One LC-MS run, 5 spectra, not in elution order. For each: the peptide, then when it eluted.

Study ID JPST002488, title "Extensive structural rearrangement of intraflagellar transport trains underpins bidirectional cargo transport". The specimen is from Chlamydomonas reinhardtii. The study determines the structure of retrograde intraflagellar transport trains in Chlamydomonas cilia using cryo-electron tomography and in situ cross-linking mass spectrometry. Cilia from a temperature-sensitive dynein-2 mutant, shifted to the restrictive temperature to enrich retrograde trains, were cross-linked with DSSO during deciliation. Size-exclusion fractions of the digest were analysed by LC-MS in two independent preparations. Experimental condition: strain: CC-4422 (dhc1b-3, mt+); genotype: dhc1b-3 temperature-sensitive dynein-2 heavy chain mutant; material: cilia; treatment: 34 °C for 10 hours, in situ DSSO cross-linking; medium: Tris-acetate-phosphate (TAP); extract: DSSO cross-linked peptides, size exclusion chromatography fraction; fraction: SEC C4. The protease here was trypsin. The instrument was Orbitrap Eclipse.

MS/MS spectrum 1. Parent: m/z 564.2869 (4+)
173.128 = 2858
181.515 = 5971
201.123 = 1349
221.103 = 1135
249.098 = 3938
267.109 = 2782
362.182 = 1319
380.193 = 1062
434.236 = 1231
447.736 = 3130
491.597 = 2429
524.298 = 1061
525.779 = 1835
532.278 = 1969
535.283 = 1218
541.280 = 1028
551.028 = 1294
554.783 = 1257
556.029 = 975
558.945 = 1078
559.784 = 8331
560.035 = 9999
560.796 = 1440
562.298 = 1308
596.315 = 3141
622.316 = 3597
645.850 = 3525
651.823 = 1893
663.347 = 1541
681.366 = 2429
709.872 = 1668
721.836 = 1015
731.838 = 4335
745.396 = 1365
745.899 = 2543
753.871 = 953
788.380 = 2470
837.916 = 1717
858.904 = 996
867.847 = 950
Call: EHLSIVIC(cam)GHVDSGKSTTTGR (99%)
Fragment matches:
  434.236 y4
  535.283 y5 +T
  622.316 y6 +S
  447.736 y9²⁺ +SGK
  554.783 y11²⁺ +VD
  651.823 y13²⁺ +GH
  731.838 y14²⁺ +C(cam)
  788.380 y15²⁺ +I
  837.916 y16²⁺ +V
  558.945 y16³⁺
  663.347 y19³⁺ +LSI
  267.109 b2 +EH
  380.193 b3 +L
  249.098 b2-H2O
  362.182 b3-H2O
  562.298 b5-H2O
  559.784 precursor-H2O⁴⁺
  560.035 precursor-NH3⁴⁺
  173.128 int. LS-CO
  201.123 int. LS
Recorded at 21.3 min

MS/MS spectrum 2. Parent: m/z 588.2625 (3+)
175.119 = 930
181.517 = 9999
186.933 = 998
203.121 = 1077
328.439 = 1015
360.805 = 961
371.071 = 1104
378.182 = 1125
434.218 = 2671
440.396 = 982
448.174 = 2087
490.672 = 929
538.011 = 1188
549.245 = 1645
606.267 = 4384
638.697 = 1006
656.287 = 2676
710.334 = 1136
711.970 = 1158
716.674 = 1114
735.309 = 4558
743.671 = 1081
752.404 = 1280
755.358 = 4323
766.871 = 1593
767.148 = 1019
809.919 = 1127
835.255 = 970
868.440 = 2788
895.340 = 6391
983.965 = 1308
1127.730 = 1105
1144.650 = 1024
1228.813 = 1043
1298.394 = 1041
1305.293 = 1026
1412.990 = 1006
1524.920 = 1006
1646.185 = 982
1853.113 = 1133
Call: (ac)-SDKPADVIC(cam)EGDVC(cam)R (99%)
Fragment matches:
  175.119 y1 +R
  434.218 y3 +VC(cam)
  549.245 y4 +D
  606.267 y5 +G
  735.309 y6 +E
  895.340 y7 +C(cam)
  448.174 y7²⁺
  656.287 b6
  755.358 b7 +V
  378.182 b7²⁺
  868.440 b8 +I
Recorded at 35.6 min

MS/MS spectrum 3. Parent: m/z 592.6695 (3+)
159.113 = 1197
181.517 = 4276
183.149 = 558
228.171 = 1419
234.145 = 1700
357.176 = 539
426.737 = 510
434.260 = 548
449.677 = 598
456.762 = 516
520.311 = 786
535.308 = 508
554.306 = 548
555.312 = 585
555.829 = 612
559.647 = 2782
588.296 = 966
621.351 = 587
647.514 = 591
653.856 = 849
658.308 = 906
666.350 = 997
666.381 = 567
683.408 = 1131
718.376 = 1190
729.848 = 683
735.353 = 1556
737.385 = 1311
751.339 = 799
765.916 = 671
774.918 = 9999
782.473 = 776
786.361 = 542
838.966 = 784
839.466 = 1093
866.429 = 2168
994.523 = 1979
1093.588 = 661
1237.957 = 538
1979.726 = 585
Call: VKLENVVKEAMTTVSK (99%)
Fragment matches:
  234.145 y2 +SK
  434.260 y4 +TV
  535.308 y5 +T
  666.350 y6 +M
  737.385 y7 +A
  866.429 y8 +E
  994.523 y9 +K
  1093.588 y10 +V
  653.856 y12²⁺ +NV
  718.376 y13²⁺ +E
  774.918 y14²⁺ +L
  838.966 y15²⁺ +K
  559.647 y15³⁺
  228.171 b2 +VK
  683.408 b6
  782.473 b7 +V
  520.311 b9²⁺ +KE
  555.829 b10²⁺ +A
  621.351 b11²⁺ +M
  765.916 y14-H2O²⁺
  666.381 b6-NH3
  357.176 int. LEN
  839.466 y15²⁺ isotope
Recorded at 46.1 min

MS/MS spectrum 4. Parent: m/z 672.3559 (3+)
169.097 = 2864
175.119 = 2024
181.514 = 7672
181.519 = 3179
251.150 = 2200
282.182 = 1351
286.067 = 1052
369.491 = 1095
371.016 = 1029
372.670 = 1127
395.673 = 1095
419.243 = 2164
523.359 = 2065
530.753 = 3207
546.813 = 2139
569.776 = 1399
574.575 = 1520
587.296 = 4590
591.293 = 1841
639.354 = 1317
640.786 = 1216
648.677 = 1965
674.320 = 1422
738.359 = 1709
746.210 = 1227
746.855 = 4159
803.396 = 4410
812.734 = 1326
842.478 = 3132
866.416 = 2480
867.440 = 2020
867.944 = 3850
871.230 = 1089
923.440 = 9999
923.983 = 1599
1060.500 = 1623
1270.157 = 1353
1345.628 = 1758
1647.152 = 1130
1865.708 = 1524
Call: APIKIFGDLHGQFGDLMR (99%)
Fragment matches:
  175.119 y1 +R
  419.243 y3 +LM
  591.293 y5 +GD
  738.359 y6 +F
  866.416 y7 +Q
  923.440 y8 +G
  1060.500 y9 +H
  530.753 y9²⁺
  587.296 y10²⁺ +L
  1345.628 y12 +GD
  746.855 y13²⁺ +F
  803.396 y14²⁺ +I
  867.440 y15²⁺ +K
  923.983 y16²⁺ +I
  648.677 y17³⁺ +P
  169.097 b2 +AP
  282.182 b3 +I
  523.359 b5 +KI
  842.478 b8 +FGD
  546.813 b10²⁺ +LH
  639.354 b12²⁺ +GQ
  251.150 int. LH
  867.944 y15²⁺ isotope
Recorded at 59.0 min

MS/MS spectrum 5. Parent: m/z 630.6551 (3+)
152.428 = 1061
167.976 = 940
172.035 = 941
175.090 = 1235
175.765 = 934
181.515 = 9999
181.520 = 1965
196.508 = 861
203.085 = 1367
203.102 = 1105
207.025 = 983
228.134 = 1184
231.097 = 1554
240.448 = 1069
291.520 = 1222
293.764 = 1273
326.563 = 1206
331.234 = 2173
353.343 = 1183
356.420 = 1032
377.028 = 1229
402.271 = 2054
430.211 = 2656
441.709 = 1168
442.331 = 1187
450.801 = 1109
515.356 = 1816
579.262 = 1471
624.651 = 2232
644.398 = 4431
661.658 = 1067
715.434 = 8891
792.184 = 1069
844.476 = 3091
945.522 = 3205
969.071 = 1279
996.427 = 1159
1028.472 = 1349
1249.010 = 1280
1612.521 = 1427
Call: MAVQIDGTETEAELAAIK (99%)
Fragment matches:
  331.234 y3 +AIK
  402.271 y4 +A
  515.356 y5 +L
  644.398 y6 +E
  715.434 y7 +A
  844.476 y8 +E
  945.522 y9 +T
  203.085 b2 +MA
  430.211 b4 +VQ
  1028.472 b10-H2O
  175.090 a2
  624.651 precursor-H2O³⁺
  203.102 int. TE-CO
  228.134 int. VQ
  231.097 int. TE
Recorded at 58.0 min